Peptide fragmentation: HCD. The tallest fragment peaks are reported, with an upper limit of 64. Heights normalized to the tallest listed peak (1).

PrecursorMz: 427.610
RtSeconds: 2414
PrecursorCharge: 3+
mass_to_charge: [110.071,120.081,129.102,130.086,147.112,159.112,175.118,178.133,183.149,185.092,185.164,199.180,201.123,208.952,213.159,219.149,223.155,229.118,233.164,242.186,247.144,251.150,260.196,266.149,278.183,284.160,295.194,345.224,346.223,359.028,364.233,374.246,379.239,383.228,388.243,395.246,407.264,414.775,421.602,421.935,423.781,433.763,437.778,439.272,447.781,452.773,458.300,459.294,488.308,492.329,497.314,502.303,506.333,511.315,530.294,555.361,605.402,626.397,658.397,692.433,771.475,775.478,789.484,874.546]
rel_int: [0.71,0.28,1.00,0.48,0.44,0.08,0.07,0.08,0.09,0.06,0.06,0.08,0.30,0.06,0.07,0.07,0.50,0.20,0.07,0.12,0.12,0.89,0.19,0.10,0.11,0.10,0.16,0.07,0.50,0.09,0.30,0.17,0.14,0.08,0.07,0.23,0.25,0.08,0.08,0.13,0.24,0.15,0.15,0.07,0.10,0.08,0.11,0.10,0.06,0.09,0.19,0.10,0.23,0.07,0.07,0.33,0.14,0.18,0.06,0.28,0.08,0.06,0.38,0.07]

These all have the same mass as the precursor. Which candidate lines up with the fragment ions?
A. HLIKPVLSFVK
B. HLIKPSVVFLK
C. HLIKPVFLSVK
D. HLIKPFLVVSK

(B)
b and y ions with a match: 9 for A, 18 for B, 9 for C and 9 for D.

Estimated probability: 90%
Fragment ions: 129.102 y1-18, 251.150 b2, 110.071 immonium H, 223.155 a2, 346.223 b3-18, 130.086 y1-17, 147.112 y1, 789.484 y7, 364.233 b3, 120.081 immonium F, 692.433 y6, 407.264 y3, 395.246 y7(2+), 506.333 y4, 260.196 y2, 295.194 b5(2+), 437.778 b8(2+), 605.402 y5, 379.239 b7-18(2+), 421.935 precursor-17(3+), 247.144 internal VF, 242.186 y2-18, 284.160 internal PSV, 459.294 y8(2+), 266.149 internal PSV-18, 502.303 b9-18(2+), 492.329 b4, 421.602 precursor-18(3+), 383.228 internal PSVV, 771.475 y7-18, 874.546 b8, 511.315 b9(2+), 530.294 internal PSVVF, 219.149 internal VF-28, 388.243 b7(2+), 185.092 internal PS, 775.478 b7, 658.397 b6-18